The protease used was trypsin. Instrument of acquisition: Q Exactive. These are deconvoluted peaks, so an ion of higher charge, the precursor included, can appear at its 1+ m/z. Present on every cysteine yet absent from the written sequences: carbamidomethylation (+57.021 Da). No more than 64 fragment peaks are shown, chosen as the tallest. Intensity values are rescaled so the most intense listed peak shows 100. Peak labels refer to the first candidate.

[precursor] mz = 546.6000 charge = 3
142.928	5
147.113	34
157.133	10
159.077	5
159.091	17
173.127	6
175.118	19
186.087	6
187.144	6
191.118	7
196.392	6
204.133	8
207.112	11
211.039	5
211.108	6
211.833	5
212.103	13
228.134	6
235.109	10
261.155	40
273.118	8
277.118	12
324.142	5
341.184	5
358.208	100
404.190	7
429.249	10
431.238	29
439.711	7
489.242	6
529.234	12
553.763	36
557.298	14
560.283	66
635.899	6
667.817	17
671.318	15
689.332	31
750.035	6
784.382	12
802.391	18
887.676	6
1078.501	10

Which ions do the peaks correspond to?
mz,ion
147.113,y1
159.077,int(TG)
207.112,int(SF-CO)
212.103,int(PN)
235.109,int(SF)
261.155,y2
277.118,int(FE)
341.184,y3-NH3
358.208,y3
429.249,y4
557.298,b5
560.283,y5
671.318,y6-H2O
689.332,y6
784.382,b8-H2O
802.391,b8
1078.501,b10

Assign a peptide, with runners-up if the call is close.
KGEEITGSFEMAPNK
Est. probability: 99%

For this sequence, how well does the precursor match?
The theoretical m/z is 546.5995, which gives an error of +0.9 ppm.

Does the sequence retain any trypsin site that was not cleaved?
Yes; the enzyme missed 1, after K1.

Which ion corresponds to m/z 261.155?
m/z 261.155, ion y2, the last 2 residues (NK), charge 1+.